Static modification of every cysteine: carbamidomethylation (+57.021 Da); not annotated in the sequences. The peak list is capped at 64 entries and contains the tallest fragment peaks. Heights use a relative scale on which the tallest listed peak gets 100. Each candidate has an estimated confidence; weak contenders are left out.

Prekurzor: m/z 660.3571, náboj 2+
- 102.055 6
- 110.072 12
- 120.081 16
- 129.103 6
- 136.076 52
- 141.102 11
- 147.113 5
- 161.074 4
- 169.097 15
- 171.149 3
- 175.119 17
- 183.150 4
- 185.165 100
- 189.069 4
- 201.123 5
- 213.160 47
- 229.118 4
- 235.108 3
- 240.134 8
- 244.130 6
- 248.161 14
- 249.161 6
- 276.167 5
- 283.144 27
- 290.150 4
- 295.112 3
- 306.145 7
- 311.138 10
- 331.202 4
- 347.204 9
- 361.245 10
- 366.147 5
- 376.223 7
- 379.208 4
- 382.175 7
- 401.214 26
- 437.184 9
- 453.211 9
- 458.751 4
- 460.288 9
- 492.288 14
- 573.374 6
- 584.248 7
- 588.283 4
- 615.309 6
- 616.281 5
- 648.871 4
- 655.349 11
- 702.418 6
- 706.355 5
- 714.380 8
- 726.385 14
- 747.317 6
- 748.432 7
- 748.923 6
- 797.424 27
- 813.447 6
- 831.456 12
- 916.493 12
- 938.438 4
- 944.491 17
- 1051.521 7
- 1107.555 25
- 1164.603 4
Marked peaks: y1 +K (147.113) | y2 +T (248.161) | y3 +I (361.245) | y4 +M (492.288) | y5 +Y (655.349) | y6 +A (726.385) | y7 +A (797.424) | y8 +F (944.491) | y9 +Y (1107.555) | b2 +VI (213.160) | b3 +Y (376.223) | y1-H2O (129.103) | a2 (185.165) | AY internal (235.108) | YF-CO internal (283.144) | FAA internal (290.150) | YM internal (295.112) | AAY internal (306.145) | YF internal (311.138) | AYM internal (366.147) | YFA internal (382.175) | AAYM internal (437.184) | YFAA internal (453.211) | imm. F (120.081) | imm. Y (136.076)
Sequence: VIYFAAYMITK [0.99]
Molecular formula: C65H98N12O15S
Precursor error: +0.1 ppm
Intensity explained: 62%
Protein: DNA-directed RNA polymerase subunit beta' (rpoC, Q0RRS9)
Observed mass: 1318.700 Da

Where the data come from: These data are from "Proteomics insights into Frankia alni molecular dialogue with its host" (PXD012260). Origin (species): Frankia alni ACN14a. Recorded for this sample: strain: ACN14a. enzyme=trypsin. Instrument: Q Exactive.